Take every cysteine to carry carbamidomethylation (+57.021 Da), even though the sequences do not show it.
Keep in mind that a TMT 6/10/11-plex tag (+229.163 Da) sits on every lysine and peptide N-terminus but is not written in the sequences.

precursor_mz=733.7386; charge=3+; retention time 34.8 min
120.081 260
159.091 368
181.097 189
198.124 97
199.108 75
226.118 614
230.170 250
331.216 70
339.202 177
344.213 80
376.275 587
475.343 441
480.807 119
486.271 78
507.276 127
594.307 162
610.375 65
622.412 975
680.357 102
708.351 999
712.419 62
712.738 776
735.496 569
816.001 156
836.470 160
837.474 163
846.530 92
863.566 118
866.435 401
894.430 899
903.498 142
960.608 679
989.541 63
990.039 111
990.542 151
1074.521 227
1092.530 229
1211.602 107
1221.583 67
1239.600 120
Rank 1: NYSNWPTFPQIFVK (firm)
Modified residues: only the fixed ones | Theoretical neutral mass: 2198.1930 Da | Error: +0.4 ppm | Explained intensity: 82% | Bonds covered: 11 of 13 | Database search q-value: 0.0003 | Precursor neutral mass: 2198.194 Da | Order not shown by the fragments: P6-T7, P9-Q10
Identified fragments: y1 376.275 | y2 475.343 | y3 622.412 | y4 735.496 | y6 960.608 | y6(2+) 480.807 | b1 344.213 | b2 507.276 | b3 594.307 | b4 708.351 | b5 894.430 | b7 1092.530 | b8 1239.600 | y5-17 846.530 | b7-18 1074.521 | b8-18 1221.583 | a4 680.357 | a5 866.435 | a8 1211.602 | int. PT-18 181.097 | int. PQ-28 198.124 | int. PT 199.108 | int. PQ 226.118 | int. PQI 339.202 | int. FPQI 486.271 | imm F 120.081 | imm W 159.091 | cleaved tag 230.170

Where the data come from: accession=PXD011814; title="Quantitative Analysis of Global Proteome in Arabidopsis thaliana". The biological material was derived from Arabidopsis thaliana. Experimental condition: material: seedling. Digestion enzyme: trypsin. Instrument used: Q Exactive. Fragmentation used: HCD.